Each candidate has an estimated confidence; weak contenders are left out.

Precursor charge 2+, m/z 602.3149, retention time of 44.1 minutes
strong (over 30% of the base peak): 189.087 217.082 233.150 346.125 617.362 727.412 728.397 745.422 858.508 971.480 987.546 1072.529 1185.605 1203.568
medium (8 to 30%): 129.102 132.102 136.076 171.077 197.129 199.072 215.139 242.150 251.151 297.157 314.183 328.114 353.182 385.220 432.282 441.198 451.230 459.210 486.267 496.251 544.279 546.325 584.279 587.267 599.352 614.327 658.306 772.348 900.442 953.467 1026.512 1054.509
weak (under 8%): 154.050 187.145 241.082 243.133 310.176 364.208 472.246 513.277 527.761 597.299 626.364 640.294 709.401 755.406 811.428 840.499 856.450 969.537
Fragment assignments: b9 971.480, b3 346.125, b2 217.082, y6 617.362, a2 189.087, b10 1072.529, y7 745.422, y9 987.546, y2 233.150, y7-NH3 728.397, y8 858.508, y7-H2O 727.412, y5 546.325, y2-H2O 215.139, b4 459.210, b10-H2O 1054.509, b9-H2O 953.467, y1 132.102, y4 432.282, internal ANKA 385.220, b4-H2O 441.198, b8 900.442, b7 772.348, y6-H2O 599.352, internal ANK 314.183, internal LQ 242.150, b5 587.267, b6 658.306, b3-H2O 328.114, b2-H2O 199.072, b10-H2O++ 527.761, y9-H2O 969.537, b6-H2O 640.294, y7-H2O++ 364.208, internal EL 243.133, y8-H2O 840.499
Top hit: SEELQANKATL
Confidence: 99%
Also possible: none close
Elemental formula: C50H86N14O20 | Calculated mass: 1202.6143 Da | Backbone bonds with an ion: 9 of 10 | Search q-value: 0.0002 | Measured neutral mass: 1202.615 Da | Residues whose order the peaks leave open: S1-E2

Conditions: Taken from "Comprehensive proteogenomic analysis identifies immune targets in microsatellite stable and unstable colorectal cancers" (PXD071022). Organism(s): Homo sapiens. The sample: material: primary tumor tissue (colon); clinical group: colorectal adenocarcinoma; extract: HLA class I peptides (W6/32 immunoprecipitation). Protease: none. Acquired on Orbitrap Ascend.